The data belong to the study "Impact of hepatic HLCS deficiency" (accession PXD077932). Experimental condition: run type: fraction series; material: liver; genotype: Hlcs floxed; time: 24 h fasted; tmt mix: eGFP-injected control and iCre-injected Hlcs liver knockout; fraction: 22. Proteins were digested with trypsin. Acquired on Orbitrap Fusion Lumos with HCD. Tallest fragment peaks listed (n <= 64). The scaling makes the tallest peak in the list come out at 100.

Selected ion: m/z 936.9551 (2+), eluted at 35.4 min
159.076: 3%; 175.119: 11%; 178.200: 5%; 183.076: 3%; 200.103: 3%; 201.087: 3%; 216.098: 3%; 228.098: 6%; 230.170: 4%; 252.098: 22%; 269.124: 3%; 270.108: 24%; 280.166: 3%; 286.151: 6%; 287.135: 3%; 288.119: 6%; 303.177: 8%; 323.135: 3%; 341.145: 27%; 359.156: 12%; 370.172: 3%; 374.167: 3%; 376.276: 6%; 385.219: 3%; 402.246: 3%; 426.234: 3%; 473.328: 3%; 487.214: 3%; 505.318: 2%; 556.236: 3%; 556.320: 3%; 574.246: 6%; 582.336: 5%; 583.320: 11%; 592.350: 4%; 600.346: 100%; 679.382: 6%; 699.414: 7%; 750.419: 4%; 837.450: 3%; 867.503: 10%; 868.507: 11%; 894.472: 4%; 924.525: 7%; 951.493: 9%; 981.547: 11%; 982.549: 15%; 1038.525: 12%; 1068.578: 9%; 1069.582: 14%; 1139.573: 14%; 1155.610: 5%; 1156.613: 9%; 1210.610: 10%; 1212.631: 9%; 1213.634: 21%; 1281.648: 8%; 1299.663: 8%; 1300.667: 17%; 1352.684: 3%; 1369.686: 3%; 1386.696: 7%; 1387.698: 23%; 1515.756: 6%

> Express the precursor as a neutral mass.
By the relation M = (m/z − 1.00728) × 2, M is 1871.896 Da.

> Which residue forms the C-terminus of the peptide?
It is arginine (R).

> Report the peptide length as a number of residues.
20 residues long.

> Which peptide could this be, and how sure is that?
(ac)-ASSAQSSGSSGGPAVPTVQR, 99%

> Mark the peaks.
mz,ion
175.119,y1
303.177,y2
402.246,y3
600.346,y5
699.414,y6
867.503,y8
924.525,y9
981.547,y10
1068.578,y11
1155.610,y12
1212.631,y13
1299.663,y14
1386.696,y15
201.087,b2
288.119,b3
359.156,b4
487.214,b5
574.246,b6
286.151,y2-NH3
385.219,y3-NH3
582.336,y5-H2O
583.320,y5-NH3
1281.648,y14-H2O
183.076,b2-H2O
270.108,b3-H2O
341.145,b4-H2O
556.236,b6-H2O
159.076,int. SA
200.103,int. AQ
216.098,int. QS
269.124,int. SAQ-H2O
287.135,int. SAQ
374.167,int. SSAQ
426.234,int. PTVQ
868.507,y8 M+1

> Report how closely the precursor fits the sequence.
Referenced to the computed m/z of 936.9559, the error is -0.9 ppm.

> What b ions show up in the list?
b2, b3, b4, b5 and b6.

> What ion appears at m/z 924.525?
The ion y9 accounts for m/z 924.525: the last 9 residues (GPAVPTVQR), charge 1+.

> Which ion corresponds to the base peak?
You are looking at y5 at m/z 600.346, which corresponds to the last 5 residues (PTVQR), charge 1+.